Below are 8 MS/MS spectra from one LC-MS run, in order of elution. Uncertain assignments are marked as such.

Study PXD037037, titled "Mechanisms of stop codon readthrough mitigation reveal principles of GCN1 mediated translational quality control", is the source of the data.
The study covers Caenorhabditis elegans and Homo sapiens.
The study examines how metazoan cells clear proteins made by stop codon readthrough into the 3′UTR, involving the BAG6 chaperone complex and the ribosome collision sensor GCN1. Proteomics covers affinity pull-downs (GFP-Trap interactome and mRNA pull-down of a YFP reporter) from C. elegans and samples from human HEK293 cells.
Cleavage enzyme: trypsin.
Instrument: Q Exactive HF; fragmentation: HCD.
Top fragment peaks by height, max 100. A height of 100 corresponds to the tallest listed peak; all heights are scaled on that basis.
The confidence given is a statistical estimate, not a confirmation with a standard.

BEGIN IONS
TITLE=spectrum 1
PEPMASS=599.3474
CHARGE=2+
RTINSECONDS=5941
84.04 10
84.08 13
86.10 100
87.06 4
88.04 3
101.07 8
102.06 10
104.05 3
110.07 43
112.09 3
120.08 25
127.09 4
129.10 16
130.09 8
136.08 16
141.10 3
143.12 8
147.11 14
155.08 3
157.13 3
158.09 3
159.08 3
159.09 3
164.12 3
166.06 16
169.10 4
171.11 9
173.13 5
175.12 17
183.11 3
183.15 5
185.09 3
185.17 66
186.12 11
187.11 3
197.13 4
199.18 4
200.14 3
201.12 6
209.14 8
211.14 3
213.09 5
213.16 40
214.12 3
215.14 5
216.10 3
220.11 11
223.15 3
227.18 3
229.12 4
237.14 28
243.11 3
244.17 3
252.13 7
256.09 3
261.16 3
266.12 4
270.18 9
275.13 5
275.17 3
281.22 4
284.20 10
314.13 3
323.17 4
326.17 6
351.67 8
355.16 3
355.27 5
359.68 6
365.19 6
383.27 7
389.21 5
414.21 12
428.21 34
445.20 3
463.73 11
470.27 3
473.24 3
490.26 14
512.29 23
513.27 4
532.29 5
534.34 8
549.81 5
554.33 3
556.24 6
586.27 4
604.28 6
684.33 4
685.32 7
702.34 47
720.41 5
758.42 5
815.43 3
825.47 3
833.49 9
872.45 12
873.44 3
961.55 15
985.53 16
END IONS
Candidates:
#1 IVLGLPDTNQK - high, 99%
Precursor error: +3.1 ppm
Explained intensity: 54%
Measured neutral mass: 1196.680 Da
Ions assigned:
imm L/I: 86.10
a2: 185.17
y6: 702.34
b2: 213.16
y8-NH3++: 428.21
y1-H2O: 129.10
y9: 985.53
y1: 147.11
y4: 490.26
imm K-NH3: 84.08
y8: 872.45
int LGL: 284.20
imm Q-NH3: 84.04
int LG: 171.11
int VLG: 270.18
int LG-CO: 143.12
y1-NH3: 130.09
imm Q: 101.07
y6++: 351.67
b4: 383.27
y6-NH3: 685.32
int PDTNQ: 556.24
int LPD: 326.17
y3: 389.21
a4: 355.27
int LP-CO: 183.15
int PD: 213.09
y6-H2O: 684.33
imm N: 87.06
int LP: 211.14
y4-NH3: 473.24
y7: 815.43
y2: 275.17
imm D: 88.04
int TN: 216.10
int PDT: 314.13
int PD-CO: 185.09
int NQ: 243.11

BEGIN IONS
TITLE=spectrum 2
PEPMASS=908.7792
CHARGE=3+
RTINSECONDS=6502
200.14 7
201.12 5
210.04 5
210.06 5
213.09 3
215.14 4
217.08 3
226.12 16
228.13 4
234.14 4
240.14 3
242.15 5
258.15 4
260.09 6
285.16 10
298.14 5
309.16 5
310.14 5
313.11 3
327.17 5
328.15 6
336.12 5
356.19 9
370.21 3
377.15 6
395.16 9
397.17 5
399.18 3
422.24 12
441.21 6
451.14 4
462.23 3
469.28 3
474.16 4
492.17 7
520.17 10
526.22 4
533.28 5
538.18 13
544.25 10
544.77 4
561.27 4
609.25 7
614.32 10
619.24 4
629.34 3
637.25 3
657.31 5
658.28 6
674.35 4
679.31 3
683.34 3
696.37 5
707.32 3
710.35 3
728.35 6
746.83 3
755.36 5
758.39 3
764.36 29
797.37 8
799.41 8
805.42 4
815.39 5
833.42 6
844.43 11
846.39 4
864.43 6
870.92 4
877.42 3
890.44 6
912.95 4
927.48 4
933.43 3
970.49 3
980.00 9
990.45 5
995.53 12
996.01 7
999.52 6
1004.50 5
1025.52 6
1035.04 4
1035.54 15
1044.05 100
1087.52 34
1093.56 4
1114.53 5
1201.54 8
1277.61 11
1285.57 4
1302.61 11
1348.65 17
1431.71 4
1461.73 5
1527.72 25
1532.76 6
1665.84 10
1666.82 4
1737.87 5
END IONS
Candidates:
#1 ATPTESELASPIPQTNPGSYEELHR - fairly high, 90%
Precursor error: +4.4 ppm
Explained intensity: 24%
Measured neutral mass: 2723.316 Da
Ions assigned:
y9: 1087.52
y13++: 764.36
y13: 1527.72
y11: 1302.61
y10: 1201.54
y18-H2O++: 996.01
int PQTN: 441.21
int PTE: 328.15
y13-H2O++: 755.36
int PTE-H2O: 310.14
a3: 242.15
y8: 990.45
y15: 1737.87
int PQT-H2O: 309.16
int PQT: 327.17
y11-NH3: 1285.57
y16++: 912.95
y12-NH3++: 707.32
y7: 933.43
y5: 683.34

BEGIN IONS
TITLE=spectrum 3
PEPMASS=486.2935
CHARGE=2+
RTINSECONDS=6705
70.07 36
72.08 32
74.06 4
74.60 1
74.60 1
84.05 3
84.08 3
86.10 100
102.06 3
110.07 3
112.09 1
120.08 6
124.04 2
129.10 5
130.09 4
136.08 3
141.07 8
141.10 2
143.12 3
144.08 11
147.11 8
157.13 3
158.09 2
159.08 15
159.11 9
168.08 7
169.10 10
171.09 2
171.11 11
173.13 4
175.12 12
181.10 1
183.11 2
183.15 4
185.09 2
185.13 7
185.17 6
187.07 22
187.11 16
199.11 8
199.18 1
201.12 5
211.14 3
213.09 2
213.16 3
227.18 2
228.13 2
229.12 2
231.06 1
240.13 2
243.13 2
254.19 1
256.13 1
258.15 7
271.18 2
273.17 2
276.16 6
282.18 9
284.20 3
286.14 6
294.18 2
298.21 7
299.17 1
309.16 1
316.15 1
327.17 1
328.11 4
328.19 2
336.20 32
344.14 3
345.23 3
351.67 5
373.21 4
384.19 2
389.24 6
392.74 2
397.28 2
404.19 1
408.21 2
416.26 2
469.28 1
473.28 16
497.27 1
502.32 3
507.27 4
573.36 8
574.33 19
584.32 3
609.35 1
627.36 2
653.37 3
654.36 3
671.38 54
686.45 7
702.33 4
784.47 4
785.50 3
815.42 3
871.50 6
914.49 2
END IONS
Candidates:
#1 GEVLALLEK - high, 99%
Precursor error: +2.6 ppm
Explained intensity: 37%
Measured neutral mass: 970.572 Da
Ions assigned:
imm L/I: 86.10
imm V: 72.08
b2: 187.07
a2: 159.08
y1: 147.11
y5: 573.36
int LAL: 298.21
y6: 686.45
a3: 258.15
y3: 389.24
y2: 276.16
b3: 286.14
y1-H2O: 129.10
y1-NH3: 130.09
imm K-NH3: 84.08
imm E: 102.06
int VLA: 284.20
imm E-H2O: 84.05
y4: 502.32
int VLAL: 397.28

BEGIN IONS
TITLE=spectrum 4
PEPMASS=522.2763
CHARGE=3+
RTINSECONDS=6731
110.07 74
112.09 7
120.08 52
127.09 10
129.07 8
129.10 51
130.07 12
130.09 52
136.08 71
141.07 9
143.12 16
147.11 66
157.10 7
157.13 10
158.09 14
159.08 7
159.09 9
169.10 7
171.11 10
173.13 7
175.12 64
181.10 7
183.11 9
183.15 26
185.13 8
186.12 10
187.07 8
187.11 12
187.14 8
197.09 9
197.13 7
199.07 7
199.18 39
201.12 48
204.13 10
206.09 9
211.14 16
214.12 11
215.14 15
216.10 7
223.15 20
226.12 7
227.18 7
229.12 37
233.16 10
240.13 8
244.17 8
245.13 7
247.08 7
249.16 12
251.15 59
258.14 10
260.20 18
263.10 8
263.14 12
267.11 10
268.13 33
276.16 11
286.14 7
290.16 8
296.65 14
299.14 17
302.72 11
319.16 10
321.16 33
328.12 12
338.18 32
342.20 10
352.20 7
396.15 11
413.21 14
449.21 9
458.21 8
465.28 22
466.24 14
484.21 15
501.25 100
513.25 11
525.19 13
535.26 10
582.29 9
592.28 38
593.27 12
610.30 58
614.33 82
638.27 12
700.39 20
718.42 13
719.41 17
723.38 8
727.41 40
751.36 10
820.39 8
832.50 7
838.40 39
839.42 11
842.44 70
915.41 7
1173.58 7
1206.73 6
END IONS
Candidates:
#1 HLTNSGIDLLYYR - high, 99%
Precursor error: +1.6 ppm
Explained intensity: 57%
Measured neutral mass: 1563.807 Da
Ions assigned:
y3: 501.25
y4: 614.33
imm H: 110.07
imm Y: 136.08
y6: 842.44
y1: 175.12
b2: 251.15
b6: 610.30
int ID-CO: 201.12
y5: 727.41
int LL-CO: 199.18
b8: 838.40
b6-H2O: 592.28
int ID: 229.12
b5-H2O++: 268.13
y2-NH3: 321.16
y2: 338.18
a2: 223.15
int GI-CO: 143.12
int LT: 215.14
b6-H2O++: 296.65
b4: 466.24
y6-NH3++: 413.21
y1-NH3: 158.09
b6-NH3: 593.27
int SGI: 258.14
int IDL: 342.20
int GI: 171.11
b8-H2O: 820.39
int LT-CO: 187.14
int SGI-H2O: 240.13
b7: 723.38
int GID: 286.14
int LL: 227.18
imm R-NH3: 112.09
b3: 352.20
int LT-H2O: 197.13

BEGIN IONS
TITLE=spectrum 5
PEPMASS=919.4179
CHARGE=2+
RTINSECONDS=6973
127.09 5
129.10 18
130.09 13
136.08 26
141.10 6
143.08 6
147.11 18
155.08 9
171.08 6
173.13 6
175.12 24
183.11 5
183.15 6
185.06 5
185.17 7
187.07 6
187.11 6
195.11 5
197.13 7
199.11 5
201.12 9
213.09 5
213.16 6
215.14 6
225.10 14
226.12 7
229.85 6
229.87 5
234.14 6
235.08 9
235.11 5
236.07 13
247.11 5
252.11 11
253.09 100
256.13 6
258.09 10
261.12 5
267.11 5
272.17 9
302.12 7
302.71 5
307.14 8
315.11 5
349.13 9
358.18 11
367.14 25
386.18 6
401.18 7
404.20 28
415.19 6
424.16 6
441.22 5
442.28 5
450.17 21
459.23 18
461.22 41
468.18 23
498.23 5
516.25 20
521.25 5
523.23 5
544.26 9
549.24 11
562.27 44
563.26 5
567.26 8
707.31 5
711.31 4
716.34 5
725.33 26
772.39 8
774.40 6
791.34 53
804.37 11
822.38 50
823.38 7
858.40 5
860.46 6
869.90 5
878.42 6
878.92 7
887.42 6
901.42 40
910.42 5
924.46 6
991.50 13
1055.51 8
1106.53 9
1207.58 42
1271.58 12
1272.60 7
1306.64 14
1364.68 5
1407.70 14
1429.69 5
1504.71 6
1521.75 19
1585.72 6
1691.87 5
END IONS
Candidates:
#1 DHNTVTDMSSM(+15.99)IALMR - low, 45%
#2 DHNTVTDMSSMIALM(+15.99)R - very low, 30%
#3 DHNTVTDM(+15.99)SSMIALMR - very low, 10%
The site of the modification is ambiguous.
Measured neutral mass: 1836.821 Da
Ions assigned for the leading candidate:
b2: 253.09
y11-CH4SO: 1207.58
b3: 367.14
y1: 175.12
b4: 468.18
b4-H2O: 450.17
y14-CH4SO: 1521.75
a2: 225.10
y13-CH4SO: 1407.70
y9-CH4SO: 991.50
y11: 1271.58
b5-H2O: 549.24
b2-H2O: 235.08
b3-H2O: 349.13
y10-CH4SO: 1106.53
b5: 567.26
y9: 1055.51
y8-CH4SO: 860.46
y8: 924.46
y14: 1585.72
parent-CH4SO++: 887.42

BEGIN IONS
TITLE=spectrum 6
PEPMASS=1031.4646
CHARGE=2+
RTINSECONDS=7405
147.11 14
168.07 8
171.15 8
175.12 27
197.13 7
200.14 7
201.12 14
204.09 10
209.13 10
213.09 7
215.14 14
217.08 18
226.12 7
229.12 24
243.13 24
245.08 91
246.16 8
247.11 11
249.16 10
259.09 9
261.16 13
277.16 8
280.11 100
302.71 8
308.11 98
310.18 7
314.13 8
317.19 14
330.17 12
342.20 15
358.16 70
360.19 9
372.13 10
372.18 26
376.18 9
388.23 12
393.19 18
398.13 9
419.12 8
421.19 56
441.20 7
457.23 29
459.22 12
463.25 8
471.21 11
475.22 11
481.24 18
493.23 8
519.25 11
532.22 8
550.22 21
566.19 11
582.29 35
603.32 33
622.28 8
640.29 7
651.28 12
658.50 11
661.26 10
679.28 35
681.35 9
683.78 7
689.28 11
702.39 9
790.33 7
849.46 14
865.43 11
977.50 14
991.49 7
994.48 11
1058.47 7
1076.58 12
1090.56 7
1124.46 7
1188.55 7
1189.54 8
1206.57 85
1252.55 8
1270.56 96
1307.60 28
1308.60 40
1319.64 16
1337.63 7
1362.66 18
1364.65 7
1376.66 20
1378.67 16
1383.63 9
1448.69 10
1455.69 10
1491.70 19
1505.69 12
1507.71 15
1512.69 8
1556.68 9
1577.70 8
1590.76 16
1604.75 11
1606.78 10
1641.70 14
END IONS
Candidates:
#1 C(+57.02)FIEEIPDETM(+15.99)VTGNYK - high, 99%
Precursor error: +3.7 ppm
Explained intensity: 39%
Measured neutral mass: 2060.915 Da
Ions assigned:
a2: 280.11
b2: 308.11
y11: 1270.56
y11-CH4SO: 1206.57
b3: 421.19
b5: 679.28
y5: 582.29
a3: 393.19
y4: 481.24
y1: 147.11
a5: 651.28
y9-CH4SO: 994.48
int FIEE: 519.25
int PDETM(+15.99)V: 689.28
y8-CH4SO: 865.43
b5-H2O: 661.26
y13-CH4SO: 1448.69
y6: 681.35
y12: 1383.63
y13: 1512.69
b4-H2O: 532.22
y11-H2O: 1252.55
y2: 310.18
y9: 1058.47

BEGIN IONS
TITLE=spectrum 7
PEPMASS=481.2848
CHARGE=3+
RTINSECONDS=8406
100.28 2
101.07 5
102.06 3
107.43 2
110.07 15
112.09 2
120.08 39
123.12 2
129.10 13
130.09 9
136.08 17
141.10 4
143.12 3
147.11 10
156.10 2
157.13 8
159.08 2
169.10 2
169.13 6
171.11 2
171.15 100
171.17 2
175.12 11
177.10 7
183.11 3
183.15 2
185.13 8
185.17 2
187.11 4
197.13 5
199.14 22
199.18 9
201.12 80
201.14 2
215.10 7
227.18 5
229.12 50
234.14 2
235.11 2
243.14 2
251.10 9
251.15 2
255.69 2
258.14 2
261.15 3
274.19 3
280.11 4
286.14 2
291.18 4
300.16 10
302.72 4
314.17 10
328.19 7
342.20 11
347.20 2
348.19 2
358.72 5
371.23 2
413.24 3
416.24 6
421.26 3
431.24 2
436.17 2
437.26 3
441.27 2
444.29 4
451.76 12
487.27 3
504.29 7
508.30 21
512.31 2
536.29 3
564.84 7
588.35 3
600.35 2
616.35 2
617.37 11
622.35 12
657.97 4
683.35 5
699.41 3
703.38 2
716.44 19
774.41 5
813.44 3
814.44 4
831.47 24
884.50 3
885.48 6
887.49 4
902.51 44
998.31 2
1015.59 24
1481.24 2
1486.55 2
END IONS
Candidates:
#1 VVDILADVLRNSK - high, 99%
Precursor error: +1.8 ppm
Explained intensity: 72%
Measured neutral mass: 1440.833 Da
Ions assigned:
a2: 171.15
int DI-CO: 201.12
int DI: 229.12
y8: 902.51
y7: 831.47
y9: 1015.59
b2: 199.14
y9++: 508.30
y6: 716.44
y1-H2O: 129.10
y8++: 451.76
y11++: 622.35
int DIL: 342.20
y5: 617.37
y1: 147.11
int LAD: 300.16
b3: 314.17
y1-NH3: 130.09
int IL-CO: 199.18
int LA: 185.13
int LA-CO: 157.13
y10++: 564.84
int VDI: 328.19
int VD: 215.10
y4: 504.29
y7++: 416.24
y8-NH3: 885.48
y6++: 358.72
int IL: 227.18
int VD-CO: 187.11
y7-NH3: 814.44
int DILA: 413.24
y8-H2O: 884.50
y4-NH3: 487.27
y6-NH3: 699.41
int ADV: 286.14
y2: 234.14
y5-NH3: 600.35
y3: 348.19
int VDIL: 441.27
imm R-NH3: 112.09

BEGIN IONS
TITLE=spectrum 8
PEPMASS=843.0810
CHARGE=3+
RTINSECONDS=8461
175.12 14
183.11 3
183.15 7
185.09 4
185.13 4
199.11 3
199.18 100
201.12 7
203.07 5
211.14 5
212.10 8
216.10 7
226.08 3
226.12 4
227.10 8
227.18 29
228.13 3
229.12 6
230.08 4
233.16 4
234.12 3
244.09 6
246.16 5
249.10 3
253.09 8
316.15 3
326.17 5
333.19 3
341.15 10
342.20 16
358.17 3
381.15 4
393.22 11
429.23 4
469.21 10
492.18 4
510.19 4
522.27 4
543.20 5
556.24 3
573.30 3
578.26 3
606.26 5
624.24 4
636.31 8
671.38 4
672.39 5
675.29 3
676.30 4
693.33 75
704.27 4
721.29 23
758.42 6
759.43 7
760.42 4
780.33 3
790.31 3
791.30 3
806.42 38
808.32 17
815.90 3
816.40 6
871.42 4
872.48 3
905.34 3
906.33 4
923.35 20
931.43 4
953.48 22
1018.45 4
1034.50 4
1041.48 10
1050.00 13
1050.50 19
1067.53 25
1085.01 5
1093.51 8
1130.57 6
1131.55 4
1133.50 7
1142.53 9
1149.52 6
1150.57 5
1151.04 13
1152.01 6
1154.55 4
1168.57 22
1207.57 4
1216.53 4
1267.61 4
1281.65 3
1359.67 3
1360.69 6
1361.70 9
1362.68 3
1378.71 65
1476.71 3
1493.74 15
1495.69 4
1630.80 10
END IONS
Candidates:
#1 LIDSPNEQHDPLTNFIGNEFAR - high, 99%
Precursor error: +2.9 ppm
Explained intensity: 76%
Measured neutral mass: 2526.221 Da
Ions assigned:
a2: 199.18
y6: 693.33
y12: 1378.71
y7: 806.42
b2: 227.18
y9: 1067.53
int PNEQHD: 721.29
y10: 1168.57
y8: 953.48
y9-NH3: 1050.50
b3: 342.20
y13: 1493.74
y1: 175.12
y20++: 1151.04
y18++: 1050.00
y3: 393.22
int PNE: 341.15
int PNEQ: 469.21
y14: 1630.80
y12-NH3: 1361.70
y20-NH3++: 1142.53
y19++: 1093.51
int HD: 253.09
y5: 636.31
int PN: 212.10
int ID-CO: 201.12
int PL-CO: 183.15
int TN: 216.10
int NE: 244.09
b10: 1149.52
int ID: 229.12
y19-NH3++: 1085.01
int DS: 203.07
y10-H2O: 1150.57
int PL: 211.14
y2: 246.16
int PNEQH: 606.26
int DPL: 326.17
y4: 522.27
y15-NH3++: 871.42
int EQHD: 510.19
int QHD: 381.15
y6-NH3: 676.30
y21++: 1207.57
int SP: 185.09
b9: 1034.50
b4: 429.23
int PLTNF: 573.30
y13-NH3: 1476.71
int NE-H2O: 226.08
int IDS: 316.15
y11: 1281.65
y14++: 815.90